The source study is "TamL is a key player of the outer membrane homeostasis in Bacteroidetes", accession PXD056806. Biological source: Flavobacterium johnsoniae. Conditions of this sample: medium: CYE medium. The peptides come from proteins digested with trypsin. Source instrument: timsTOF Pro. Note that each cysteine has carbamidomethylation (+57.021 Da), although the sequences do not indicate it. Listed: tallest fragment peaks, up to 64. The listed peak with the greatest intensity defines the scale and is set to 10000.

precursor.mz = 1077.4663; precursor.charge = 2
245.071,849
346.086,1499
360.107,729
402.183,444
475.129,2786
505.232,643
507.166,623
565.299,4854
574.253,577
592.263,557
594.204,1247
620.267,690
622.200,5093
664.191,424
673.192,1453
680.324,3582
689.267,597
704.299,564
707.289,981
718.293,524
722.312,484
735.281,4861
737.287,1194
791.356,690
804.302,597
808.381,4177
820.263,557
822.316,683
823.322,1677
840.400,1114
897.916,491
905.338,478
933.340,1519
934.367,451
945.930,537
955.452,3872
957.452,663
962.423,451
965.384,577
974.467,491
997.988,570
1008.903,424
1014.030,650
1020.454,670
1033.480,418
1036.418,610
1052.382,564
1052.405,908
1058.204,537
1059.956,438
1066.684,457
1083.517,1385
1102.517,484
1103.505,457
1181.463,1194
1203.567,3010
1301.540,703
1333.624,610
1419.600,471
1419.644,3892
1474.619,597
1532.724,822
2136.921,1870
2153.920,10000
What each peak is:
y(5)+	565.299
y(6)+	680.324
y(7)+	808.381
y(8)+	955.452
y(9)+	1102.517
y(10)+	1203.567
y(12)+	1419.644
y(13)+	1532.724
y(14)++	840.400
b(3)+	346.086
b(4)+	475.129
b(5)+	622.200
b(6)+	735.281
b(7)+	822.316
b(9)+	1052.405
y(7)-NH3+	791.356
b(7)-H2O+	804.302
b(8)-H2O+	933.340
b(10)-H2O+	1181.463
a(5)+	594.204
a(6)+	707.289
parent+	2153.920
int. DEFL	505.232
Interpretation: DDDEFLSETFFQDPASYK
Confidence: 0.99
PTMs: none | Elemental formula: C97H132N20O36 | Precursor error: +3.1 ppm | Share of listed intensity explained: 68% | Bond coverage: 11 of 17 | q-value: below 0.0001 | From protein: Starch-binding associating with outer membrane (SAMN05444388_101539, A0A1M5GS20) | Species: Flavobacterium johnsoniae | Neutral mass: 2152.918 Da | Order not shown by the fragments: P14-K18